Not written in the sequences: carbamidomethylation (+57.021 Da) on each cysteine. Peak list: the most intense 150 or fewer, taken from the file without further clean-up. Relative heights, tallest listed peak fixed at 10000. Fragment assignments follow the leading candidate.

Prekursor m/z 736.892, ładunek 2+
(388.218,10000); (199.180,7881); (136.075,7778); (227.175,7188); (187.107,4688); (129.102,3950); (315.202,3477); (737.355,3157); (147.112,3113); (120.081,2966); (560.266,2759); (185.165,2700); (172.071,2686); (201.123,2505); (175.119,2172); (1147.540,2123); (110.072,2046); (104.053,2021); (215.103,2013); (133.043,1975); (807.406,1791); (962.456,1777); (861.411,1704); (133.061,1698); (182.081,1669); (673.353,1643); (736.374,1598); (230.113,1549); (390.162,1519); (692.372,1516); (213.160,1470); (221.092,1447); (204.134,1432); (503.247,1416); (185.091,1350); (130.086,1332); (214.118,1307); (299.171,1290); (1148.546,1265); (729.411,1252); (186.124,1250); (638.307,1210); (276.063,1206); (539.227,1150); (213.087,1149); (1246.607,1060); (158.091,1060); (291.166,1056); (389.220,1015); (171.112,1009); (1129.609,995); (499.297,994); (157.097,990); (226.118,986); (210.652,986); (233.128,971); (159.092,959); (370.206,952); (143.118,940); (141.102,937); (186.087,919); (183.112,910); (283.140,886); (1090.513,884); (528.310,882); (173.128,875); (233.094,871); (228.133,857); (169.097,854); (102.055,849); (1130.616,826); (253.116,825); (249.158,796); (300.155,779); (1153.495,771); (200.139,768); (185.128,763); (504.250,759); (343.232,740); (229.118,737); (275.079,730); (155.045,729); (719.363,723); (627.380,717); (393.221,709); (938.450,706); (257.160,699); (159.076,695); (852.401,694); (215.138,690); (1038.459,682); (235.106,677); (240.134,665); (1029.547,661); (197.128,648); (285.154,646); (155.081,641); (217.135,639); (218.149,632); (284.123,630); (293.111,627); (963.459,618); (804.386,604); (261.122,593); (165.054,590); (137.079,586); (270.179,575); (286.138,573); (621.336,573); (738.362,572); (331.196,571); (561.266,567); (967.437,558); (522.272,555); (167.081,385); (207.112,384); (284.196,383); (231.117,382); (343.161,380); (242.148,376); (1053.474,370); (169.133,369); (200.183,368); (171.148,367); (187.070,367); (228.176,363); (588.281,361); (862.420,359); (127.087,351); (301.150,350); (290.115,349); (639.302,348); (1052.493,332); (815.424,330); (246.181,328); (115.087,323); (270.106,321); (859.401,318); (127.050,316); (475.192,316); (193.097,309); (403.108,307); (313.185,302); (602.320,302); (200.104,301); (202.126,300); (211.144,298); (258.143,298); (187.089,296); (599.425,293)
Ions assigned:
147.112 → y1
204.134 → y2
291.166 → y3
388.218 → y4
503.247 → y5
560.266 → y6
673.353 → y7
804.386 → y8
861.411 → y9
962.456 → y10
1090.513 → y12
1147.540 → y13
1246.607 → y14
227.175 → b2
129.102 → y1-H2O
130.086 → y1-NH3
186.124 → y2-H2O
187.107 → y2-NH3
370.206 → y4-H2O
199.180 → a2
186.087 → internal GGA
214.118 → internal VGG
230.113 → internal GAT
270.106 → internal GDP
270.179 → internal LVG
285.154 → internal VGGA
286.138 → internal IGD
290.115 → internal TGM
104.053 → imm M
187.089 → internal GGA M+1
200.183 → a2 M+1
228.176 → b2 M+1
231.117 → internal GAT M+1
389.220 → y4 M+1
504.250 → y5 M+1
561.266 → y6 M+1
862.420 → y9 M+1
963.459 → y10 M+1
1148.546 → y13 M+1
Best match: LLVGGATGMIGDPSGK, probability 0.99
Modified residues: none
Chemical formula: C63H109N17O21S
Measured neutral mass: 1471.769 Da
Order not fixed by the main ion series: G5-A6

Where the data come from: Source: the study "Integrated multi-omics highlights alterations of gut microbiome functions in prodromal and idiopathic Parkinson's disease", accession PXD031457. Proteolytic enzyme: trypsin. Analysis was carried out on Q Exactive HF.